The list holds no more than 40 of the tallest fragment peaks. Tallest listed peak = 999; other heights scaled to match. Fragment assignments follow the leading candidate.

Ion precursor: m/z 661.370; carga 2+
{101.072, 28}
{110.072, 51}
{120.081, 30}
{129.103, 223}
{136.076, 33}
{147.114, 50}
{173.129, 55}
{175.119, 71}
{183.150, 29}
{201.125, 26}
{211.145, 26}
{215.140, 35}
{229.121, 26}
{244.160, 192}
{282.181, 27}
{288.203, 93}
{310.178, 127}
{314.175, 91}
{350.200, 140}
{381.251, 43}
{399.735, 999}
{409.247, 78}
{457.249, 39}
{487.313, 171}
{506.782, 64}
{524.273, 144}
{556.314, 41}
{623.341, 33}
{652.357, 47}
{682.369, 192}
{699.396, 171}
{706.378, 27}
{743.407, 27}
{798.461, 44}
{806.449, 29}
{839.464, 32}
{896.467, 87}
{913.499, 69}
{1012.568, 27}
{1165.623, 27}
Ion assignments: 175.119 y1 +R, 487.313 y4 +VRG, 699.396 y6 +PD, 350.200 y6++, 798.461 y7 +V, 399.735 y7++, 913.499 y8 +D, 457.249 y8++, 1012.568 y9 +V, 506.782 y9++, 556.314 y10++ +V, 310.178 b3 +[Gln->pyro-Glu]-QVV, 409.247 b4 +V, 524.273 b5 +D, 623.341 b6 +V, 682.369 y6-NH3, 896.467 y8-NH3, 282.181 a3, 381.251 a4, 652.357 precursor-H2O++, 314.175 internal VVD, 101.072 Q immonium
Top hit: [Gln->pyro-Glu]-QVVVDVPDVRGR (confidence 0.99)
Modified residues: cyclisation to pyroglutamate on the N-terminus; Formula: C57H96N18O18; Bond coverage: 7 of 11; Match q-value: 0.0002; Source protein: ATP-dependent zinc metalloprotease FtsH (ftsH, A0A8S0W6J9); Residues: 321-332

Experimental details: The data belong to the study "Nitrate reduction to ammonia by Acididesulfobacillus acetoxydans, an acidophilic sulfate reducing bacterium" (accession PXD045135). This one is from Acididesulfobacillus acetoxydans. Sample details: strain: DSM 29876; material: cells; medium: anoxic basal medium with glycerol and yeast extract; time: mid-exponential phase; treatment: sulfate as electron acceptor (20 mM sulfate). Digestion of the proteins employed trypsin. Which instrument and fragmentation? Orbitrap Exploris 480 and HCD.